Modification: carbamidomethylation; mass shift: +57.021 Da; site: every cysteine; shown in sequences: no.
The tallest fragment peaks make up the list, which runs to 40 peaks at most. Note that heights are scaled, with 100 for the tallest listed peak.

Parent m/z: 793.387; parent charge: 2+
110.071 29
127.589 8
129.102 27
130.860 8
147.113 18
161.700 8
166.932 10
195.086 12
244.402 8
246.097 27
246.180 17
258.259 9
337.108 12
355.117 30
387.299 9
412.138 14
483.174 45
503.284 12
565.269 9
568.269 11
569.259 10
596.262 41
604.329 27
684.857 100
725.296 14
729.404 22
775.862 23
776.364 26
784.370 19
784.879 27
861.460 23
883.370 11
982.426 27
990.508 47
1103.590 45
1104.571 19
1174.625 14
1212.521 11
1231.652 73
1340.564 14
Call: GCHGAIESAVTEQVK
Probability: 99%
Mods: only the fixed ones
Chemical formula: C65H108N20O24S
Monoisotopic mass: 1584.7566 Da
Explained intensity: 78%
Bond coverage: 12 of 14
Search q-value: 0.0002
Protein match: Iron-sulfur cluster carrier protein (apbC, A0A9E4U238)
Precursor neutral mass: 1584.759 Da
Fragment annotation: {"110.071": "imm(H)", "129.102": "y1-H2O", "147.113": "y1", "195.086": "int. HG", "246.180": "y2", "337.108": "b3-H2O", "355.117": "b3", "412.138": "b4", "483.174": "b5", "503.284": "y4", "596.262": "b6", "604.329": "y5", "684.857": "y13²⁺", "725.296": "b7", "784.370": "prec-H2O²⁺", "784.879": "prec-NH3²⁺", "861.460": "y8", "883.370": "b9", "982.426": "b10", "990.508": "y9", "1103.590": "y10", "1174.625": "y11", "1212.521": "b12", "1231.652": "y12", "1340.564": "b13"}

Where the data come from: Recorded for this sample: organism: Loripes orbiculatus with symbionts (Candidatus Thiodiazotropha taylori, Shewanella sp.); material: gill tissue; setting: intertidal seagrass sediment. The proteins underwent trypsin digestion. MS2 spectra: HCD, acquired on Q Exactive HF.